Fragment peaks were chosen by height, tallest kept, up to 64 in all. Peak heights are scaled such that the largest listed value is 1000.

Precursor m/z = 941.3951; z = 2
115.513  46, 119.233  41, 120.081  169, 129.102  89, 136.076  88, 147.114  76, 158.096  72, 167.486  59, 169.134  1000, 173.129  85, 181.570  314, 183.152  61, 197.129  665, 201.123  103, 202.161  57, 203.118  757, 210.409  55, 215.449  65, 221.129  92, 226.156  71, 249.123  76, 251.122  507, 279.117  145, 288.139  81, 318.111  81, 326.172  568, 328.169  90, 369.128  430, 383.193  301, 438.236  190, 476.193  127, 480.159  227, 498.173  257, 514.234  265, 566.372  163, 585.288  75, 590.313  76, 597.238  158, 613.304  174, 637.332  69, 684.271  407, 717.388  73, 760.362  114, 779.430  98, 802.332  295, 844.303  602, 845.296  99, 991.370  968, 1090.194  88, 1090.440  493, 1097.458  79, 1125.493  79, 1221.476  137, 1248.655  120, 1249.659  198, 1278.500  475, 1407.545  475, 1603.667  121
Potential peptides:
1. FMPVEGMVFC(cam)SVEC(cys)K (fairly confident, 90%)
Calculated monoisotopic mass: 1880.7639 Da; Mass error: +6.2 ppm; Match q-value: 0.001; Protein match: Testin (TES, Q9UGI8); Residues: 403-417; Taxon: Homo sapiens; Precursor neutral mass: 1880.776 Da; Residues the ladder does not order: F1-M2, P3-V4
Marked peaks: 120.081 -> F immonium | 129.102 -> y1-H2O | 147.114 -> y1 | 169.134 -> int. PV-CO | 197.129 -> int. PV | 251.122 -> a2 | 279.117 -> b2 | 288.139 -> int. GMV | 318.111 -> int. EGM | 326.172 -> int. PVE | 328.169 -> int. MPV | 369.128 -> y2 | 383.193 -> int. PVEG | 480.159 -> y3-H2O | 498.173 -> y3 | 514.234 -> int. PVEGM | 597.238 -> y4 | 613.304 -> int. PVEGMV | 684.271 -> y5 | 802.332 -> y13(2+) | 844.303 -> y6 | 991.370 -> y7 | 1090.440 -> y8 | 1221.476 -> y9 | 1278.500 -> y10 | 1407.545 -> y11 | 1603.667 -> y13

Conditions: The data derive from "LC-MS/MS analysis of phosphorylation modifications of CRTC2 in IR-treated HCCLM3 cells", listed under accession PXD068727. Source species: Homo sapiens. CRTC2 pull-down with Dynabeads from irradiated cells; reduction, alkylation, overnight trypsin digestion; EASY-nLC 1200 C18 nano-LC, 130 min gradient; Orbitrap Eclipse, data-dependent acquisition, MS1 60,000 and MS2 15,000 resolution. Proteins were cut into peptides with trypsin. Run on Orbitrap Eclipse, fragmented with HCD.